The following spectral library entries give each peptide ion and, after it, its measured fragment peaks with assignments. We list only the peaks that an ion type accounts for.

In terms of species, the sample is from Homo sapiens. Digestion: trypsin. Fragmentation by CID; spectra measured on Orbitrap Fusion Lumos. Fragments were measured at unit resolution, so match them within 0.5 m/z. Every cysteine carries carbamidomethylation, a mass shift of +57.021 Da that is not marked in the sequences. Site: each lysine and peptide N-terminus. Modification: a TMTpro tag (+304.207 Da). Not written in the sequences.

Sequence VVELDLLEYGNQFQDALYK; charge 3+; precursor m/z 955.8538
451.4(758) <y1>
452.3(236) <y1+i>
614.4(999) <y2>
615.4(484) <y2+i>
710.4(175) <y3-NH3>
727.4(350) <y3>
839.4(300) <b12^2>
913.5(385) <y5 or b13^2>
973.6(153) <b6>
1023.6(221) <y6-H2O>
1086.8(286) <b7>
1127.0(323) <b17^2>
1188.6(147) <y7>
1215.7(387) <b8>
1378.8(222) <b9>
Confidence in the match: confident

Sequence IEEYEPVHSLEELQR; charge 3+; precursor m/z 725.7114
506.3(289) <y8^2>
604.4(314) <y10^2>
674.4(219) <y5>
676.4(458) <b3>
694.9(190) <b9^2>
871.6(329) <b12-H2O^2>
874.5(650) <y7>
875.6(430) <y7+i>
879.4(282) <y14^2>
968.5(999) <b5>
969.5(528) <b5+i>
1001.5(484) <b14^2>
1164.6(319) <b7>
Confidence in the match: confident